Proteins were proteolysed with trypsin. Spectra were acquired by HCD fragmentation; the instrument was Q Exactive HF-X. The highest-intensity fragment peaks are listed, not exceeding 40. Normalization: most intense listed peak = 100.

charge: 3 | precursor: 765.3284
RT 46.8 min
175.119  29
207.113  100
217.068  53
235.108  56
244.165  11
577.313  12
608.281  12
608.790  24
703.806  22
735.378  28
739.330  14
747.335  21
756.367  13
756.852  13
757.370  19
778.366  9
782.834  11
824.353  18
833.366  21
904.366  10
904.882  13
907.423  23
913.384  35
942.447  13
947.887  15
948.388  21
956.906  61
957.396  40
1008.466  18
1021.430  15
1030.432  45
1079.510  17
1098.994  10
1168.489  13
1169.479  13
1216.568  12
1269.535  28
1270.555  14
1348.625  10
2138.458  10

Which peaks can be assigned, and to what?
y1 +R at 175.119, y5 at 577.313, y7 +GT at 735.378, y9 +GD at 907.423, y10 +T at 1008.466, y11 +C[Carbamidomethyl] at 1168.489, y12 +T at 1269.535, y13^2 +H at 703.806, y14^2 +A at 739.330, y15^2 +S at 782.834, y16^2 +T at 833.366, y17^2 +C[Carbamidomethyl] at 913.384, y18^2 +S at 956.906, y19^2 +F at 1030.432, b2 +AY at 235.108, y16-H2O^2 at 824.353, y17-H2O^2 at 904.366, y17-NH3^2 at 904.882, y18-H2O^2 at 947.887, y18-NH3^2 at 948.388, y19-H2O^2 at 1021.430, a2 at 207.113

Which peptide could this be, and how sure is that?
1. AYFSC[Carbamidomethyl]TSAHTC[Carbamidomethyl]TGDGTAMVTR, 99%

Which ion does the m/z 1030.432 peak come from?
m/z 1030.432 = y19^2; the last 19 residues (FSCTSAHTCTGDGTAMVTR), charge 2+.